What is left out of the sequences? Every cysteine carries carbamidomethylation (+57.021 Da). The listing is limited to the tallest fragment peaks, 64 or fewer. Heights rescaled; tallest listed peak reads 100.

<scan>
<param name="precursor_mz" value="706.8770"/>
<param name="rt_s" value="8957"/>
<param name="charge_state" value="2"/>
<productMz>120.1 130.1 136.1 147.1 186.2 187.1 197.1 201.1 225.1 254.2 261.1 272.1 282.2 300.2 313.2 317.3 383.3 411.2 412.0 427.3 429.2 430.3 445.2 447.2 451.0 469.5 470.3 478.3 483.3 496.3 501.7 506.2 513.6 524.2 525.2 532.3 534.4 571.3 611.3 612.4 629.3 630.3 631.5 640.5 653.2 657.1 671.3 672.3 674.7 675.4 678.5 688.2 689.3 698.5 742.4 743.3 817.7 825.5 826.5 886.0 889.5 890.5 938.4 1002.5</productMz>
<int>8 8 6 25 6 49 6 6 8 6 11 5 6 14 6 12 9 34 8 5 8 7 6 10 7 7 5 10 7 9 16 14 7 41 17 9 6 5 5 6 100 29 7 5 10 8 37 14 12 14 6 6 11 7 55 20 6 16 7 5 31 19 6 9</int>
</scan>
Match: (-17.03)-QLGELM(+15.99)LPSQGLK
Match confidence: high
Modified residues: cyclisation to pyroglutamate on the N-terminus and oxidation on M6; Matched intensity: 65%
Peak assignments:
629.3  y6
742.4  y7
524.2  b5
671.3  b6
411.2  b4
889.5  y8
630.3  y6 13C
147.1  y1
743.3  y7 13C
890.5  y8 13C
525.2  b5 13C
501.7  y9^2+
506.2  b5-H2O
300.2  y3-NH3
672.3  b6 13C
317.3  y3
653.2  b6-H2O
532.3  y5
496.3  a5
1002.5  y9
130.1  y1-NH3
225.1  b2
412.0  b4 13C
254.2  a3
445.2  y4
197.1  a2
282.2  b3
612.4  y6-NH3
611.3  y6-H2O
427.3  y4-H2O

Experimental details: Digest: trypsin. Note that fragmentation was by HCD. Fragment tolerance: 0.5 m/z.